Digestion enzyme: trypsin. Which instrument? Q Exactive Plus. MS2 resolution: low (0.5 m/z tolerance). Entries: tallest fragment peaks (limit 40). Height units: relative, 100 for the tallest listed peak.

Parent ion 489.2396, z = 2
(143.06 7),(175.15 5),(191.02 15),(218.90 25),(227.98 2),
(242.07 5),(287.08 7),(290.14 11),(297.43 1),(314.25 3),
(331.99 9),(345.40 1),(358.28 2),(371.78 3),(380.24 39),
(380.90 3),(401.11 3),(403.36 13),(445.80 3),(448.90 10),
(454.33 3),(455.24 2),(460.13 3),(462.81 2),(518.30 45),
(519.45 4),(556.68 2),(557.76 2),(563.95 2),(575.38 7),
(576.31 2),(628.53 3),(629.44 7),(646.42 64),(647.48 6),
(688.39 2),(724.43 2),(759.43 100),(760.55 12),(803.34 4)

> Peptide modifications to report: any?
No.

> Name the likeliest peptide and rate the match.
SMLQDIDR
How sure: near certain, 99%

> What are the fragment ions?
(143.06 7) n/a,(175.15 5) y1,(191.02 15) a2,(218.90 25) b2,(227.98 2) n/a,
(242.07 5) n/a,(287.08 7) n/a,(290.14 11) y2,(297.43 1) n/a,(314.25 3) b3-H2O,
(331.99 9) b3,(345.40 1) n/a,(358.28 2) n/a,(371.78 3) n/a,(380.24 39) y6^2+,
(380.90 3) n/a,(401.11 3) n/a,(403.36 13) y3,(445.80 3) y7^2+,(448.90 10) n/a,
(454.33 3) n/a,(455.24 2) n/a,(460.13 3) b4,(462.81 2) n/a,(518.30 45) y4,
(519.45 4) y4 13C,(556.68 2) n/a,(557.76 2) n/a,(563.95 2) n/a,(575.38 7) b5,
(576.31 2) b5 13C,(628.53 3) n/a,(629.44 7) y5-NH3,(646.42 64) y5,(647.48 6) y5 13C,
(688.39 2) b6,(724.43 2) n/a,(759.43 100) y6,(760.55 12) y6 13C,(803.34 4) b7